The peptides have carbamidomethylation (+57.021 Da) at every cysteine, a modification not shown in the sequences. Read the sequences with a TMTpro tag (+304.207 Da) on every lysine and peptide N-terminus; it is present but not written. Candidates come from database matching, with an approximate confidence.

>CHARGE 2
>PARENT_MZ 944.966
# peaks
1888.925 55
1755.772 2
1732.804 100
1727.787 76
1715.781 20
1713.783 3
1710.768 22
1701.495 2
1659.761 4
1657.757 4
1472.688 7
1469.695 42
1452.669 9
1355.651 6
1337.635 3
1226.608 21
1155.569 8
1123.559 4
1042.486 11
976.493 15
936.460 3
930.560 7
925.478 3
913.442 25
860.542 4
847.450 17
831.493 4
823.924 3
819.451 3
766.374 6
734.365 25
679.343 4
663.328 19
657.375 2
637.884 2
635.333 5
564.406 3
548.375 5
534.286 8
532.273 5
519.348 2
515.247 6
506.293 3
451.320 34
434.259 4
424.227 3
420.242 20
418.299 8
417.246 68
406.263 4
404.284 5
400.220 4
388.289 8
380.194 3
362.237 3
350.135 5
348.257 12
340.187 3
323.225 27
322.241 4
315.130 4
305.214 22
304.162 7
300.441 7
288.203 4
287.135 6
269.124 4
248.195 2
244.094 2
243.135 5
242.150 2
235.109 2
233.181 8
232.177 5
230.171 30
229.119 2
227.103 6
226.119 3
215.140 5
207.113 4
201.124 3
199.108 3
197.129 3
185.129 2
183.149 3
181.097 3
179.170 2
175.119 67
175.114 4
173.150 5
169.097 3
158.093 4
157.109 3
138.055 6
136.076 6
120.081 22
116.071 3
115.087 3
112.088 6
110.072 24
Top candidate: DNEAIEFSFDLER (99%)
Mods: only the fixed ones
Monoisotopic mass: 1887.9175 Da
Share of listed intensity explained: 52%
Backbone bonds with an ion: 12 of 12
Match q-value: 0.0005
Species: Homo sapiens
Precursor neutral mass: 1887.917 Da
Fragment assignments: 417.246 (y3), 175.119 (y1), 1888.925 (precursor), 1469.695 (y12), 913.442 (y7), 734.365 (b4), 120.081 (imm F), 305.214 (tag ion), 1226.608 (y10), 420.242 (b1), 663.328 (b3), 847.450 (b5), 976.493 (b6), 1042.486 (y8), 1452.669 (y12-17), 534.286 (b2), 1155.569 (y9), 1472.688 (b10), 304.162 (y2), 112.088 (imm R-17), 287.135 (y2-17), 766.374 (y6), 515.247 (y4-17), 1355.651 (y11), 243.135 (internal IE), 635.333 (a3), 350.135 (internal SFD), 532.273 (y4), 215.140 (internal IE-28), 315.130 (internal NEA), 400.220 (y3-17), 158.093 (y1-17), 679.343 (y5), 207.113 (internal FS-28), 1123.559 (b7), 157.109 (y1-18), 936.460 (precursor-17^2), 1337.635 (y11-18), 506.293 (a2), 819.451 (a5), 201.124 (internal DL-28), 244.094 (internal NE), 185.129 (internal AI), 235.109 (internal FS), 229.119 (internal DL)

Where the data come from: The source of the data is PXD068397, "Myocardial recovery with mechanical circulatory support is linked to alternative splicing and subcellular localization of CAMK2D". Species of origin: Homo sapiens. For digestion, trypsin was used. For these measurements the instrument was Q Exactive HF-X. Note that fragments of known charge are reported as if singly charged.